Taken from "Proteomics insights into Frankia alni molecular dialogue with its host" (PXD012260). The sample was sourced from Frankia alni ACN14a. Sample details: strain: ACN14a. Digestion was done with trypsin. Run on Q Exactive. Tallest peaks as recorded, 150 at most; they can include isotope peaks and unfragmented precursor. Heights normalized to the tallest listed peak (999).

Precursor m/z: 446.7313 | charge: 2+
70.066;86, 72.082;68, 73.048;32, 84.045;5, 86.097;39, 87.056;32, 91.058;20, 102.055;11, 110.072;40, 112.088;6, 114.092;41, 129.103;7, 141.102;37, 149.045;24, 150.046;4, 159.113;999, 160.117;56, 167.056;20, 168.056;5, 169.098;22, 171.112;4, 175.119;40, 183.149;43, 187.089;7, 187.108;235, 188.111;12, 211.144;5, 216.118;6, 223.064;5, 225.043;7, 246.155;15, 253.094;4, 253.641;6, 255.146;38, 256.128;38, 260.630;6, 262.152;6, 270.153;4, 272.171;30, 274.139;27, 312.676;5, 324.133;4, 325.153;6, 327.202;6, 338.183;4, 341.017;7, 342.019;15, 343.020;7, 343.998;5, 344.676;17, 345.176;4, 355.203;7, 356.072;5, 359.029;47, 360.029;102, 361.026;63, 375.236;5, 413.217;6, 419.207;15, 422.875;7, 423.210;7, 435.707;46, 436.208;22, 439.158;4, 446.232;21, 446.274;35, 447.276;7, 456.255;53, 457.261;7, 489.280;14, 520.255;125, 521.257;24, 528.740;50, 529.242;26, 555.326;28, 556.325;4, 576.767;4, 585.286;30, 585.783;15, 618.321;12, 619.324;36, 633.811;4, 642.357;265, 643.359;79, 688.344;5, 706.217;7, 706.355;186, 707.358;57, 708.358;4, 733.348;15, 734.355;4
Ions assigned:
175.119,y1
272.171,y2
419.207,y3
520.255,y4
260.630,y4^2
619.324,y5
706.355,y6
187.108,b2
274.139,b3
255.146,y2-NH3
456.255,y4-CH4SO
555.326,y5-CH4SO
642.357,y6-CH4SO
688.344,y6-H2O
344.676,y6-H2O^2
169.098,b2-H2O
256.128,b3-H2O
159.113,a2
70.066,imm. P
72.082,imm. V
112.088,imm. R-NH3
160.117,a2 13C
188.111,b2 13C
345.176,y6-H2O^2 13C
457.261,y4-CH4SO 13C
521.257,y4 13C
556.325,y5-CH4SO 13C
643.359,y6-CH4SO 13C
707.358,y6 13C
708.358,y6 13C2
Putative IDs:
1. SVSVTM[Oxidation]PR (99%)
Mods: oxidation on M6
Formula: C36H65N11O13S
Theoretical neutral mass: 891.4484 Da
Intensity explained: 71%
Bond coverage: 6 of 7
Protein's organism: Frankia alni
Observed mass: 891.448 Da
Order not shown by the fragments: S1-V2